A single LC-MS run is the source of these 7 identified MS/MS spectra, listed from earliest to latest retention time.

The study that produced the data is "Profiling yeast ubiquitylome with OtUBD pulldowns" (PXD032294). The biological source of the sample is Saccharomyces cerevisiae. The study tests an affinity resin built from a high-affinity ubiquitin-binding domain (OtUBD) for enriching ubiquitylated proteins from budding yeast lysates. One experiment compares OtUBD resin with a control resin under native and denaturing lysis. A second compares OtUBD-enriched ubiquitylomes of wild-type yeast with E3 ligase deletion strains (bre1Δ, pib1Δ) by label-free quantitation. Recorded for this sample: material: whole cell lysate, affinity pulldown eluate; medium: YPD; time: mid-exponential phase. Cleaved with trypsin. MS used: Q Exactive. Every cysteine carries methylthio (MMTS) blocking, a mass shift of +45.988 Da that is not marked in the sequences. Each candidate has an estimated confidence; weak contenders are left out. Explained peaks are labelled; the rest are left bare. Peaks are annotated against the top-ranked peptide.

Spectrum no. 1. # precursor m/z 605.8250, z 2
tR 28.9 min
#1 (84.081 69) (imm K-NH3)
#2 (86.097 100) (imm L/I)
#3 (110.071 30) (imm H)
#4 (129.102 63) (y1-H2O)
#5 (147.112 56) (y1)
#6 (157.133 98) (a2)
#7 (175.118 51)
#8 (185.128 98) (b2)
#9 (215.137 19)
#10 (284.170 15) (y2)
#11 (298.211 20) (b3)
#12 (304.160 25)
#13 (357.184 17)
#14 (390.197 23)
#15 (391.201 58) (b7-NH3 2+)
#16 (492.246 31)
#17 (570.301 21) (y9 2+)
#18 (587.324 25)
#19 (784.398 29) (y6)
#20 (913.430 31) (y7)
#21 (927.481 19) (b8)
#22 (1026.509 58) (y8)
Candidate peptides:
  ALLENKEEHK | almost certain, 99%
Calculated monoisotopic mass: 1209.6354 Da | Mass error: +0.1 ppm | Protein's organism: Saccharomyces cerevisiae | Precursor neutral mass: 1209.635 Da

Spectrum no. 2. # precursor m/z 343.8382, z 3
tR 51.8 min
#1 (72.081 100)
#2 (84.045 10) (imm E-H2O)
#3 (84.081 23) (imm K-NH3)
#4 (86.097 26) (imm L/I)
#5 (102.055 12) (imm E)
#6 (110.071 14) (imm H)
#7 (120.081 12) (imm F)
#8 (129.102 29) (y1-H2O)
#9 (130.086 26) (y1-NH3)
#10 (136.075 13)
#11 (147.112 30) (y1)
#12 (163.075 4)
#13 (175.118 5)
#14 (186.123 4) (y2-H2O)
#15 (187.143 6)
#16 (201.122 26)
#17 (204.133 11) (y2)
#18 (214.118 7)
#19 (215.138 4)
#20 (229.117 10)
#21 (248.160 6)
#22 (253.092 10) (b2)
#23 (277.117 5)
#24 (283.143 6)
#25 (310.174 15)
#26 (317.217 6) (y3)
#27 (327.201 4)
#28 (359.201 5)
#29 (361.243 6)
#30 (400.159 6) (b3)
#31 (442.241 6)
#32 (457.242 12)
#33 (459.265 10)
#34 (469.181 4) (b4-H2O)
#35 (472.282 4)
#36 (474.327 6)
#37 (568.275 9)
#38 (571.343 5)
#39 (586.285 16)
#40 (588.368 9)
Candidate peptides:
  DHFSEPLGK | almost certain, 99%
Calculated monoisotopic mass: 1028.4927 Da | Mass error: +0.1 ppm | Protein's organism: Saccharomyces cerevisiae | Precursor neutral mass: 1028.493 Da

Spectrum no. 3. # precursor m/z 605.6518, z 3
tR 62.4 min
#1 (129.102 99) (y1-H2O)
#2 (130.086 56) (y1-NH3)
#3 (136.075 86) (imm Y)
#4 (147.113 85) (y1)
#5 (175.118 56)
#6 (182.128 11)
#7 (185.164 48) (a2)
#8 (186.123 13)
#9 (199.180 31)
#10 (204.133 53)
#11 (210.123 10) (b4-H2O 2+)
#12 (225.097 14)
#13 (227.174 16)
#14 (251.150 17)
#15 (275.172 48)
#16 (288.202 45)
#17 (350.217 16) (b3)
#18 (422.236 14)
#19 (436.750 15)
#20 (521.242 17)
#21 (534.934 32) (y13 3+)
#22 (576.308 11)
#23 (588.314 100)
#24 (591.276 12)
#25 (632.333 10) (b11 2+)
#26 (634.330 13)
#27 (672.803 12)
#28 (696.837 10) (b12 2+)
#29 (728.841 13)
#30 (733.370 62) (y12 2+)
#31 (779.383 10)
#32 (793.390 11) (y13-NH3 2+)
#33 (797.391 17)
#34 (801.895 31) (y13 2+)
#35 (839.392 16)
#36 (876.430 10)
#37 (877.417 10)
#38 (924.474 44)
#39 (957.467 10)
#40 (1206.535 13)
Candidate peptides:
  VLHSDNIAQREEYLK | highly likely, 90%
Calculated monoisotopic mass: 1813.9323 Da | Mass error: +0.7 ppm | Protein's organism: Saccharomyces cerevisiae | Precursor neutral mass: 1813.934 Da

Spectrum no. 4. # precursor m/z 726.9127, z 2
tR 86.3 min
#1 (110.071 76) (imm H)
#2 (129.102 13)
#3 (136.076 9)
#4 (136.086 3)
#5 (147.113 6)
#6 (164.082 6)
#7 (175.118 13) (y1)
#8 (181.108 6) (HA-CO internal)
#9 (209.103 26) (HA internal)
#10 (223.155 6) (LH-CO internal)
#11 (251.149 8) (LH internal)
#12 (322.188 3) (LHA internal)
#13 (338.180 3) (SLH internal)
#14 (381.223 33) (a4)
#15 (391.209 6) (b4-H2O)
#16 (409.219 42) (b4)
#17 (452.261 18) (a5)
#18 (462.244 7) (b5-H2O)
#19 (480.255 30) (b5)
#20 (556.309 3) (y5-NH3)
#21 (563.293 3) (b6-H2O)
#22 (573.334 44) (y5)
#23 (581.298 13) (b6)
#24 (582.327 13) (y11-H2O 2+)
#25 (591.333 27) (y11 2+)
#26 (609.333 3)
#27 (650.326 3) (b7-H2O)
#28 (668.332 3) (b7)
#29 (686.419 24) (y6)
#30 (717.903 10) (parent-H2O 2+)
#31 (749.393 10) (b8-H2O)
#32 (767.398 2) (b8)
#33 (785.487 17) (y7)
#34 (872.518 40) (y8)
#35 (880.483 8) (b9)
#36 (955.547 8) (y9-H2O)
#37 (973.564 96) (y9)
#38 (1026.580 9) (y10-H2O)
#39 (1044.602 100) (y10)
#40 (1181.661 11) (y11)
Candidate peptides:
  ASLHATSVLPSTIR | almost certain, 99%
Calculated monoisotopic mass: 1451.8096 Da | Mass error: +0.8 ppm | Protein's organism: Saccharomyces cerevisiae | Precursor neutral mass: 1451.811 Da

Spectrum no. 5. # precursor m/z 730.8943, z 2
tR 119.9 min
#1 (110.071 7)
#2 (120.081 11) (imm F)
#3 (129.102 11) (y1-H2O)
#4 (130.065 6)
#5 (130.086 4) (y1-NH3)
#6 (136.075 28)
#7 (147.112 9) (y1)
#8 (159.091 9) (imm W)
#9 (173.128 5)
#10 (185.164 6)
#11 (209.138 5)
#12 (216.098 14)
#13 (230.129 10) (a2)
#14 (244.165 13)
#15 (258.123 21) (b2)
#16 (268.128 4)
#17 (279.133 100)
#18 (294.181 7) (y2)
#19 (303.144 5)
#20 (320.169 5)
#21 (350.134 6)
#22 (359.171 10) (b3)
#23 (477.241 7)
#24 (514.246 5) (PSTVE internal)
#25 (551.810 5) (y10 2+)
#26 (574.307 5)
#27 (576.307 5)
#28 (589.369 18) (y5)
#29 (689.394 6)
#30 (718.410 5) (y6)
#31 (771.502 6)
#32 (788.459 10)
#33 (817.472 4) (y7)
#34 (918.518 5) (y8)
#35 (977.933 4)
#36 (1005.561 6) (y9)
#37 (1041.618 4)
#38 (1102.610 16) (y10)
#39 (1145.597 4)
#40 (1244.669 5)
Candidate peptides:
  WATPSTVEPVVFK | almost certain, 99%
Calculated monoisotopic mass: 1459.7711 Da | Mass error: +2.0 ppm | Protein's organism: Saccharomyces cerevisiae | Precursor neutral mass: 1459.774 Da

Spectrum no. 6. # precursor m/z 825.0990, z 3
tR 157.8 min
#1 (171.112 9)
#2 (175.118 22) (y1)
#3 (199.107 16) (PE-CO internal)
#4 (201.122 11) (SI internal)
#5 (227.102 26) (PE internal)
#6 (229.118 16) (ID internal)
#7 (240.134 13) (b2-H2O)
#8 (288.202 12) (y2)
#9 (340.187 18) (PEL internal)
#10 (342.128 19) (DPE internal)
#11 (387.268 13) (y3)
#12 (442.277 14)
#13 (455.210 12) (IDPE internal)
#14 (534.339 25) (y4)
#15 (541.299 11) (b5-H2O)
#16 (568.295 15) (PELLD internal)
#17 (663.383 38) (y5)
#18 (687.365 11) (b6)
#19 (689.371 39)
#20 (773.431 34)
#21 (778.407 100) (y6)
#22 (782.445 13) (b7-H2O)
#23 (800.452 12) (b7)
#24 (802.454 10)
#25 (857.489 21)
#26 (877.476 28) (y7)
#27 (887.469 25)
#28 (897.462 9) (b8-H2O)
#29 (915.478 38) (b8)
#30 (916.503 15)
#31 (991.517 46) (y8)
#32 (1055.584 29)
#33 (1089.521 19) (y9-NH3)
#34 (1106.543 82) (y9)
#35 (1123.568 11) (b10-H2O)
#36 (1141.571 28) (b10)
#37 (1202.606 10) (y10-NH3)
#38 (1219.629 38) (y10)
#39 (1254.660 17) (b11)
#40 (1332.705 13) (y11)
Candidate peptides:
  EKTSIQIDPELLDNVDEFVIR | almost certain, 99%
Calculated monoisotopic mass: 2472.2748 Da | Mass error: +0.2 ppm | Protein's organism: Saccharomyces cerevisiae | Precursor neutral mass: 2472.275 Da

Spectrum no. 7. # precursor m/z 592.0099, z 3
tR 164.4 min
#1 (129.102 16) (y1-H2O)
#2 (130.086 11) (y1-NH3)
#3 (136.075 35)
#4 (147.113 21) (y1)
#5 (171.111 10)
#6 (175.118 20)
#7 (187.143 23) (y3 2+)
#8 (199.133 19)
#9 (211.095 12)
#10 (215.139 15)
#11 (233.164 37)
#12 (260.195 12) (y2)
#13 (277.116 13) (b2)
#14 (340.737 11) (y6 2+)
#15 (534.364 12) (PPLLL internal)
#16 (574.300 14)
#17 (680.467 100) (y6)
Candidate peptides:
  FETNLQTFLPPLLLK | highly likely, 90%
Calculated monoisotopic mass: 1773.0077 Da | Mass error: +0.1 ppm | Protein's organism: Saccharomyces cerevisiae | Precursor neutral mass: 1773.008 Da